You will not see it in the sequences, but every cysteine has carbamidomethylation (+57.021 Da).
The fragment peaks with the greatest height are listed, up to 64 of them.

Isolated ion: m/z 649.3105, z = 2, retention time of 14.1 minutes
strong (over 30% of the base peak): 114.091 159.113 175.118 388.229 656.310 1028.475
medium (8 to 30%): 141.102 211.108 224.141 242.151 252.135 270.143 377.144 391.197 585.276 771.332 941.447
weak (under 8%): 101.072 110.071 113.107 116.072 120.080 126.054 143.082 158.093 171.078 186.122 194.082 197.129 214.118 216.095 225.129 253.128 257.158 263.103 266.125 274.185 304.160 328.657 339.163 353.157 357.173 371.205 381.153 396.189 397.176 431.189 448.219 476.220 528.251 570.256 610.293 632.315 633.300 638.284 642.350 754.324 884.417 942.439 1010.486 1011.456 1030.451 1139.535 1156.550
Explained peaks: 175.118 (y1 +R); 304.160 (y2 +E); 391.197 (y3 +S); 528.251 (y4 +H); 585.276 (y5 +G); 656.310 (y6 +A); 328.657 (y6^2); 771.332 (y7 +D); 884.417 (y8 +L); 941.447 (y9 +G); 1028.475 (y10 +S); 1156.550 (y11 +Q); 270.143 (b2 +[Acetyl]-VQ); 357.173 (b3 +S); 158.093 (y1-17); 1011.456 (y10-17); 570.256 (y11-17^2); 252.135 (b2-18); 339.163 (b3-18); 396.189 (b4-18); 397.176 (b4-17); 114.091 (a1); 242.151 (a2); 266.125 (int AGH); 353.157 (int AGHS); 381.153 (int DAGH); 101.072 (Imm-Q); 110.071 (Imm-H)
Candidates: {"[Acetyl]-VQSGLDAGHSER": 0.90}
Elemental formula: C52H84N18O21
Cleavages seen: 11 of 11
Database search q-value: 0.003
Protein match: Alpha-crystallin A chain (Cryaa, P24622)
Residues: 169-180
Residues the ladder does not order: none

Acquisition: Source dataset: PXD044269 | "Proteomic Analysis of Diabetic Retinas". Derived from Mus musculus. The study asks how diabetes changes the retinal proteome and O-glycoproteome in mice. Retinas from streptozotocin-induced diabetic and vehicle-treated control mice were taken 12 weeks after injection and analysed by global GeLC-MS/MS proteomics, with a separate O-glycan enriched workflow. Sample conditions: strain: C57BL/6J; material: retina; extract: global proteome (no glycan enrichment). The protease used was trypsin. Setup: LTQ Orbitrap Velos, HCD.